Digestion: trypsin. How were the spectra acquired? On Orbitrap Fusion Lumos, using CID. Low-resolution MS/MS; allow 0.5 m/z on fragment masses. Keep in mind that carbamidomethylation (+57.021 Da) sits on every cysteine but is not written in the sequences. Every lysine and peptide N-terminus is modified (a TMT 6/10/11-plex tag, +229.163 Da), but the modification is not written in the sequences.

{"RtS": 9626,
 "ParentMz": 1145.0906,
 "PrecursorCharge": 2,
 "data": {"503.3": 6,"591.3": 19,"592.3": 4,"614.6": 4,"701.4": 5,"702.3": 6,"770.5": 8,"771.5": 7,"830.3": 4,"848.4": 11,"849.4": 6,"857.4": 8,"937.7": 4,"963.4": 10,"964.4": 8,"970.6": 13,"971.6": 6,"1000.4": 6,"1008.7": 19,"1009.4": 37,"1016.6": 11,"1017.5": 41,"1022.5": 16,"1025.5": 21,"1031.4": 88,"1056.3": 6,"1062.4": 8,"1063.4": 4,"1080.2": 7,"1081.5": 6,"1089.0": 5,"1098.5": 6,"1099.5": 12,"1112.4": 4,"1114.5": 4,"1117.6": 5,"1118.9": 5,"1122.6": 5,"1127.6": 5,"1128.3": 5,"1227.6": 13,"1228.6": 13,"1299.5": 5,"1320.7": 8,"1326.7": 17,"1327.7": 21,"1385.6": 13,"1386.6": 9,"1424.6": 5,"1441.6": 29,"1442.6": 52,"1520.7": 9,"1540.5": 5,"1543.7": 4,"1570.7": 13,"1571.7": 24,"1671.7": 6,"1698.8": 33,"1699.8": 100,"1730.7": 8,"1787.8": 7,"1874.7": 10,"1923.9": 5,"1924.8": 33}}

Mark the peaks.
591.3,y5
848.4,y7
963.4,y8
1062.4,y9
503.3,b2
770.5,b5
857.4,b6
970.6,b7
1098.5,b8
1227.6,b9
1326.7,b10
1441.6,b11
1570.7,b12
1698.8,b13
1923.9,b15
1031.4,b16++
701.4,y6-H2O
702.3,y6-NH3
1081.5,b8-NH3
1424.6,b11-NH3
592.3,y5 M+1
849.4,y7 M+1
971.6,b7 M+1
1063.4,y9 M+1

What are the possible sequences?
#1 WSGPLSLQEVDEQPQHPL, confident, 99%

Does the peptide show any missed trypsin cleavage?
None.

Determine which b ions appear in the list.
b2, b5, b6, b7, b8, b9, b10, b11, b12, b13, b15 and b16.

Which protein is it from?
Phosphatidylethanolamine-binding protein 1 (PEBP1, P30086), residues 8 to 25.